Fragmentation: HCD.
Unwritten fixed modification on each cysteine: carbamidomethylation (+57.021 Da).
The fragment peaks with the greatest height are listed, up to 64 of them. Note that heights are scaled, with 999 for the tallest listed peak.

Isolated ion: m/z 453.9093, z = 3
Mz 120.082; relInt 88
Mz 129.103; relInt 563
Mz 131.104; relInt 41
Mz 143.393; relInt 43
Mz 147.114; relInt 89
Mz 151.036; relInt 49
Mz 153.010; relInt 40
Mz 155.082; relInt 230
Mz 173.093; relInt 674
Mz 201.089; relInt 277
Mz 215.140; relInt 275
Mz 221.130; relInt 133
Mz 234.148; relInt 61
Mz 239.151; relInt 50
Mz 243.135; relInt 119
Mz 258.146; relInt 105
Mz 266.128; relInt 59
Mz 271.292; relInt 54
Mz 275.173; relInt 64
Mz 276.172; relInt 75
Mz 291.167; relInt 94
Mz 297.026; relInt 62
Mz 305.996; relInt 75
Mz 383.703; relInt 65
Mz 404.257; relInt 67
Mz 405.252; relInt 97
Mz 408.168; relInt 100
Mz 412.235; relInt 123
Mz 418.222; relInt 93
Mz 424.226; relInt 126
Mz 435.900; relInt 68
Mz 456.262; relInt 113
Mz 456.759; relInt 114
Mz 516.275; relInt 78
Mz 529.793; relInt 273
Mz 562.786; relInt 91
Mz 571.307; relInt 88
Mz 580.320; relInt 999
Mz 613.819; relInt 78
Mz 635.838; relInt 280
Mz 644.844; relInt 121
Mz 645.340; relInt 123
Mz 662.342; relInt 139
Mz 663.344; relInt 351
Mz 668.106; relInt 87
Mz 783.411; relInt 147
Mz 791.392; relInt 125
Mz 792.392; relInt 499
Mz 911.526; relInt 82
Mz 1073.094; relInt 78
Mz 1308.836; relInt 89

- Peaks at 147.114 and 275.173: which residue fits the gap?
  The interval measures 128.059 and matches glutamine (Q), residue mass 128.059.

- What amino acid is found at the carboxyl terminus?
  Lysine [K].

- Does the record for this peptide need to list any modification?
  No, none.

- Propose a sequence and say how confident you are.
  AETFKNEKHQK 0.99

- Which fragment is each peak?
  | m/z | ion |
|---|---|
| 120.08 | F immonium |
| 129.10 | y1-H2O |
| 147.11 | y1 |
| 173.09 | a2 |
| 201.09 | b2 |
| 258.15 | y2-NH3 |
| 266.13 | internal HQ |
| 275.17 | y2 |
| 276.17 | internal FK |
| 383.70 | y6-NH3++ |
| 412.24 | y3 |
| 456.26 | y7++ |
| 456.76 | y7++ isotope |
| 529.79 | y8++ |
| 571.31 | y9-H2O++ |
| 580.32 | y9++ |
| 635.84 | y10-H2O++ |
| 644.84 | y10++ |
| 645.34 | y10++ isotope |
| 783.41 | y6 |
| 911.53 | y7 |